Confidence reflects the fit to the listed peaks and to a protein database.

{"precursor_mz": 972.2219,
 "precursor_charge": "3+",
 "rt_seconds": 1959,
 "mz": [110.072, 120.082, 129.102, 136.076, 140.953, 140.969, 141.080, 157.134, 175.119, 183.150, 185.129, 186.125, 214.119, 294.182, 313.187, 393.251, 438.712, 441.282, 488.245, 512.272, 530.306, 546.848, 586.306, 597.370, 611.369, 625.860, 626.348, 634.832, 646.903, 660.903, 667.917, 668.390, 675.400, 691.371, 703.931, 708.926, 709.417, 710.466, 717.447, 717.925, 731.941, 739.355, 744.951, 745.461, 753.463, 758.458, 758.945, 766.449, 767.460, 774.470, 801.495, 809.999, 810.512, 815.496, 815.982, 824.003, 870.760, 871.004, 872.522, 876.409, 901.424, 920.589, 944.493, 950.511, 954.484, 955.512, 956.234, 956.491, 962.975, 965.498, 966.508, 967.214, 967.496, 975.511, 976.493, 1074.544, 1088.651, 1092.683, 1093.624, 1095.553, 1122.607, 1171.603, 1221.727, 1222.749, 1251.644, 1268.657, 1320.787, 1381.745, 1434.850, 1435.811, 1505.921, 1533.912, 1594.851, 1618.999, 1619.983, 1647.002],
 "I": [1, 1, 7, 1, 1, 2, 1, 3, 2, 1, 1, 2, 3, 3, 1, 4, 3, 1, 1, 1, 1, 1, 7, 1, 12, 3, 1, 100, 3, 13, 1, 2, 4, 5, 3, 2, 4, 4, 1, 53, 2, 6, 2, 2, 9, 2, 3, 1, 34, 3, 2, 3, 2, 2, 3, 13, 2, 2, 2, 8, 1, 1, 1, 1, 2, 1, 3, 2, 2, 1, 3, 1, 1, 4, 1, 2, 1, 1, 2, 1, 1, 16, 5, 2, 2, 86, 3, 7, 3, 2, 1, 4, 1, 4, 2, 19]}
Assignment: ALKQLRPLTAEVNVLPPVVHGSAMFAR
Certainty: 99%
Runners-up: -
Modifications: none | Chemical formula: C132H220N38O34S | Monoisotopic mass: 2913.6375 Da | Precursor mass error: +2.2 ppm | Share of listed intensity explained: 81% | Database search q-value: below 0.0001 | Protein's organism: Akkermansia muciniphila | Neutral mass: 2913.644 Da
Peaks accounted for:
- H immonium, 110.072
- F immonium, 120.082
- a2, 157.134
- y1, 175.119
- b2, 185.129
- int(VN-CO), 186.125
- int(VN), 214.119
- int(PPV), 294.182
- int(VNV), 313.187
- int(PPVV), 393.251
- y8 2+, 438.712
- b4, 441.282
- y9 2+, 488.245
- int(PLTAE), 512.272
- int(PPVVH), 530.306
- b10 2+, 546.848
- y11 2+, 586.306
- b11 2+, 611.369
- y12 2+, 634.832
- b12 2+, 660.903
- y13 2+, 691.371
- b13-H2O 2+, 708.926
- b13-NH3 2+, 709.417
- b6, 710.466
- b13 2+, 717.925
- y7, 739.355
- b14-H2O 2+, 758.458
- b14-NH3 2+, 758.945
- b14 2+, 767.460
- b15-NH3 2+, 815.496
- b15 2+, 824.003
- b16 2+, 872.522
- y8, 876.409
- y10, 1074.544
- b20 2+, 1088.651
- b10, 1092.683
- y11, 1171.603
- b11, 1221.727
- y12, 1268.657
- b12, 1320.787
- y13, 1381.745
- b13, 1434.850
- a14, 1505.921
- b14, 1533.912
- y15, 1594.851
- a15, 1618.999
- b15, 1647.002

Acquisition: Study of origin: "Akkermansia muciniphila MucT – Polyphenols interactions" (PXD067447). Sampled organism(s): Akkermansia muciniphila ATCC BAA-835. Conditions of this sample: strain: MucT (ATCC BAA-835); material: cells; medium: basal medium; treatment: vehicle control; time: 21 h. Digestion of the proteins employed trypsin. Instrument: Orbitrap Exploris 480 (fragmentation by HCD).